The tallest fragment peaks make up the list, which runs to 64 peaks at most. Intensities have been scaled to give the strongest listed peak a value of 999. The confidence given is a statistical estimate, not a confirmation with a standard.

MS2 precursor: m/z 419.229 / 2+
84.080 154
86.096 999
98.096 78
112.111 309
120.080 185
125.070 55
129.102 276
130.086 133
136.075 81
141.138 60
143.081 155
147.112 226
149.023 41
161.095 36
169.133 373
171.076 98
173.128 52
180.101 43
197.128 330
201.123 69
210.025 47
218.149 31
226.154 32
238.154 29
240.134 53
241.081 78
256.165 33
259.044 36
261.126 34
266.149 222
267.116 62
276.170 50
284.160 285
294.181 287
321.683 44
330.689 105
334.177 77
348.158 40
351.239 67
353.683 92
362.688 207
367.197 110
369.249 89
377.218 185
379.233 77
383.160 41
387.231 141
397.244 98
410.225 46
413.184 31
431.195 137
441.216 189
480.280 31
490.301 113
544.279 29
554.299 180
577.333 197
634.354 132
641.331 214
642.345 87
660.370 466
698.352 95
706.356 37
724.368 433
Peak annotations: 84.080 = immonium K-NH3, 86.096 = immonium L/I, 112.111 = a1, 120.080 = immonium F, 129.102 = y1-H2O, 130.086 = y1-NH3, 147.112 = y1, 169.133 = a2, 173.128 = int(SL-CO), 197.128 = b2, 201.123 = int(SL), 256.165 = a3, 261.126 = int(LM(+15.99)), 266.149 = b3-H2O, 276.170 = y2-H2O, 284.160 = b3, 294.181 = y2, 348.158 = int(SLM(+15.99)), 369.249 = a4, 377.218 = y3-CH4SO, 379.233 = b4-H2O, 387.231 = precursor-CH4SO(2+), 397.244 = b4, 410.225 = precursor-H2O(2+), 441.216 = y3, 480.280 = b5-CH4SO, 490.301 = y4-CH4SO, 544.279 = b5, 554.299 = y4, 577.333 = y5-CH4SO, 634.354 = y6-CH4SO, 641.331 = y5, 698.352 = y6
Best hit: (+26.02)-IGSLM(+15.99)FK
Estimated confidence: low
Could also be: none in contention

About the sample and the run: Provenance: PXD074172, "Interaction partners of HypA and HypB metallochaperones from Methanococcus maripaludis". Organism of origin: Methanococcus maripaludis. The study identifies proteins that interact with the nickel metallochaperones HypA and HypB in the methanogen Methanococcus maripaludis. Strep-tagged HypA or HypB was overexpressed in M. maripaludis and affinity purified, and co-purifying proteins were identified by LC-MS/MS. Experimental condition: material: Strep-Tactin affinity-purified protein complexes. The sample was digested using trypsin. For these measurements the instrument was Orbitrap Fusion Lumos.